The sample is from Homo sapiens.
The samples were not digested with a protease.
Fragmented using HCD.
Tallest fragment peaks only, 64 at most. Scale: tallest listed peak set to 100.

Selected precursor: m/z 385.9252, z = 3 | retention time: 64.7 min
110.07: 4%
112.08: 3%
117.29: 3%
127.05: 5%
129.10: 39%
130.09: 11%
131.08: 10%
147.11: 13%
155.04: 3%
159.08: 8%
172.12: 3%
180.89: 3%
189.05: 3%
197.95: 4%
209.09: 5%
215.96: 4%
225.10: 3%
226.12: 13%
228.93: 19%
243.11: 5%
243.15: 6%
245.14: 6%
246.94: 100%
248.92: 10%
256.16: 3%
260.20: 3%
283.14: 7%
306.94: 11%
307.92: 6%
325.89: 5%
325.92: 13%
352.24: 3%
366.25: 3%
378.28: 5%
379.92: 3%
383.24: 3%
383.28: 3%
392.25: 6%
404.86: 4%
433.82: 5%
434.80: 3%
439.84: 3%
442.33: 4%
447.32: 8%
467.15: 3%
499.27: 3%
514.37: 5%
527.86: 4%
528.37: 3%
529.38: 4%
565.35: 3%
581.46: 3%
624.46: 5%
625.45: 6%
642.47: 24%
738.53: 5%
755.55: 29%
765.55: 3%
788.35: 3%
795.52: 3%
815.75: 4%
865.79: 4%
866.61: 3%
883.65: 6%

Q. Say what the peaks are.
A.
129.10	y1-H2O+
130.09	y1-NH3+
131.08	a2+
147.11	y1+
159.08	b2+
260.20	y2+
352.24	y9+++
378.28	y6++
379.92	p-H2O+++
383.24	b7-H2O++
383.28	int. ILR
392.25	b7++
433.82	y7-NH3++
442.33	y7++
527.86	y9++
529.38	y4+
625.45	y5-NH3+
642.47	y5+
738.53	y6-NH3+
755.55	y6+
866.61	y7-NH3+
883.65	y7+

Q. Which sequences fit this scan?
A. TGNKILRILK - firm